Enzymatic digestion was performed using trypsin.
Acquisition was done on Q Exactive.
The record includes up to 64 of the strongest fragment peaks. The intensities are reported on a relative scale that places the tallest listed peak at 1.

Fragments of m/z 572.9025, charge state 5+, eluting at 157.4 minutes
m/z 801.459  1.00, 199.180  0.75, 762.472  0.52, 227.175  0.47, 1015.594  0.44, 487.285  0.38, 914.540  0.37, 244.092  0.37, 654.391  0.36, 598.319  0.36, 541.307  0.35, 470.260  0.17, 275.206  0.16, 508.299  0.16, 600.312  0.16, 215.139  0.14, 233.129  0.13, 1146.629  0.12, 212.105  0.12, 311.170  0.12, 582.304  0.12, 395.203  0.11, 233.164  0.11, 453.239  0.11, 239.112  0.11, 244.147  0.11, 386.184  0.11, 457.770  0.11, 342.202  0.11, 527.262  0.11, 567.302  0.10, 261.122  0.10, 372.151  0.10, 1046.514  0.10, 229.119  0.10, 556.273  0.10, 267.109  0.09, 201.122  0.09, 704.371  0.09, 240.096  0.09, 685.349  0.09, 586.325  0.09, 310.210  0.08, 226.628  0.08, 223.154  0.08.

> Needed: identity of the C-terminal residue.
Lysine, i.e. K.

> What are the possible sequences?
IIDQQAWFTHITPYMTIFLHEKK - firm

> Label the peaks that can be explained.
275.206 y2; 541.307 y4; 654.391 y5; 801.459 y6; 914.540 y7; 457.770 y7(2+); 1015.594 y8; 508.299 y8(2+); 1146.629 y9; 227.175 b2; 342.202 b3; 470.260 b4; 598.319 b5; 199.180 a2; 201.122 int. ID-28; 215.139 int. IT; 229.119 int. ID; 233.129 int. PY-28; 239.112 int. TH; 244.092 int. DQ; 261.122 int. PY; 267.109 int. HE; 372.151 int. DQQ; 386.184 int. QAW; 395.203 int. HEK; 527.262 int. FLHE

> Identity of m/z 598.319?
m/z 598.319 represents b5, namely the first 5 residues (IIDQQ), charge 1+.